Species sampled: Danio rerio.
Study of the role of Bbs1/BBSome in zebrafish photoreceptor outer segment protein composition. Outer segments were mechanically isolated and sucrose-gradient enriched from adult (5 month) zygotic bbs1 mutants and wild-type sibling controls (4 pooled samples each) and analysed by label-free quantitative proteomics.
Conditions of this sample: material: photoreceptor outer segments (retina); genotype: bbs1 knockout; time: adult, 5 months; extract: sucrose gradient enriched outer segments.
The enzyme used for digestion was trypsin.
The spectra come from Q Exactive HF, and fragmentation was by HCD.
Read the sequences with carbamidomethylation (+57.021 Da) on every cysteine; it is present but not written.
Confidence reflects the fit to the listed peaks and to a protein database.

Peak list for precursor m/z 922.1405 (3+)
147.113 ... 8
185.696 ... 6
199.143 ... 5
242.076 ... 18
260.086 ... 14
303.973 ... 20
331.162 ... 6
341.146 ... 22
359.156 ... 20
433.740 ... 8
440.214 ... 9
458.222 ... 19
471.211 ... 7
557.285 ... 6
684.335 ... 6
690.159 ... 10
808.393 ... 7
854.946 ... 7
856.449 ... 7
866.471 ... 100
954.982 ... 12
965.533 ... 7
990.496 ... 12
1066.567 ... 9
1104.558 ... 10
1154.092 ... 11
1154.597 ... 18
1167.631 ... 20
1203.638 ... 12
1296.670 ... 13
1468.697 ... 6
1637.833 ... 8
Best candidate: DGSVVVDLAAEAGGNIETTVPGELSVHK
Est. probability: 0.90
Modifications: none; Chemical formula: C118H194N32O44; Calculated mass: 2763.3927 Da; Precursor mass error: +2.5 ppm; Bond coverage: 13 of 27; Source protein: NAD(P) transhydrogenase, mitochondrial isoform X1 (nnt, A0AC58I8H8); Position in protein: 335-362; Species: Danio rerio; Observed mass: 2763.400 Da; Order taken from the database: D1-S3, D7-L8, A10-E11, G13-I16, P21-H27
Interpreted peaks:
147.113 ... 8 <y1>
185.696 ... 6 <unknown>
199.143 ... 5 <internal VV>
242.076 ... 18 <b3-H2O>
260.086 ... 14 <b3>
303.973 ... 20 <unknown>
331.162 ... 6 <a4>
341.146 ... 22 <b4-H2O>
359.156 ... 20 <b4>
433.740 ... 8 <y8^2>
440.214 ... 9 <b5-H2O>
458.222 ... 19 <b5>
471.211 ... 7 <unknown>
557.285 ... 6 <b6>
684.335 ... 6 <unknown>
690.159 ... 10 <unknown>
808.393 ... 7 <unknown>
854.946 ... 7 <y17^2>
856.449 ... 7 <b9>
866.471 ... 100 <y8>
954.982 ... 12 <y19^2>
965.533 ... 7 <y9>
990.496 ... 12 <y20^2>
1066.567 ... 9 <unknown>
1104.558 ... 10 <y22^2>
1154.092 ... 11 <y23^2>
1154.597 ... 18 <y23^2 iso1>
1167.631 ... 20 <y11>
1203.638 ... 12 <y24^2>
1296.670 ... 13 <y12>
1468.697 ... 6 <unknown>
1637.833 ... 8 <y16>